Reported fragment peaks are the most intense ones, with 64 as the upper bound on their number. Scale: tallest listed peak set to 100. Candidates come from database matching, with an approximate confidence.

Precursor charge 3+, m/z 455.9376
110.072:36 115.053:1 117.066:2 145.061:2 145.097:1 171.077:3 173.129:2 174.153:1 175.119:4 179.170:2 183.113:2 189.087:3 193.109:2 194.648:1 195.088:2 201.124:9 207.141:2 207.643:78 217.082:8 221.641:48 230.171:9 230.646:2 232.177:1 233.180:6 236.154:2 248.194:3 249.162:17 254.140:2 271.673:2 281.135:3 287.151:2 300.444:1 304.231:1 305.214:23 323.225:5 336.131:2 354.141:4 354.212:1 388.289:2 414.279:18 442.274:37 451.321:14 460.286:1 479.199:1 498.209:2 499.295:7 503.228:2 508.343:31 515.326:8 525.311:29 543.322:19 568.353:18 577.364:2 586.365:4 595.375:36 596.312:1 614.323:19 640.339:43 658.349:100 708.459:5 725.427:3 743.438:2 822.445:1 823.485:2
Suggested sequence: (tmtpro)-HSEISGK(tmtpro)
Conf.: probable
Modified residues: a TMTpro tag on the N-terminus and a TMTpro tag on K7 | Molecular formula: C47[13C]14H102N12[15N]4O18 | Calculated monoisotopic mass: 1364.7909 Da | Intensity explained: 60% | From protein: Desmoplakin (DSP, P15924) | Residues: 934-940
Fragment matches:
immonium H 110.072
internal SG-CO 117.066
internal SG 145.061
internal IS-CO 173.129
internal IS-H2O 183.113
internal SE-CO 189.087
internal IS 201.124
internal SE 217.082
b1++ 221.641
tag ion 305.214
a1 414.279
b1 442.274
y1 451.321
y2 508.343
y3-H2O 577.364
y3 595.375
b3-H2O 640.339
b3 658.349
y4 708.459

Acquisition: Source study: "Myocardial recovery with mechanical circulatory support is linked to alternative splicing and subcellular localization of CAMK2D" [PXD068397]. The sample was sourced from Homo sapiens. Enzyme: trypsin. The instrument in this experiment was Q Exactive HF-X. Peaks come from MaxQuant's processed lists, in which most multiply charged fragments are given as 1+.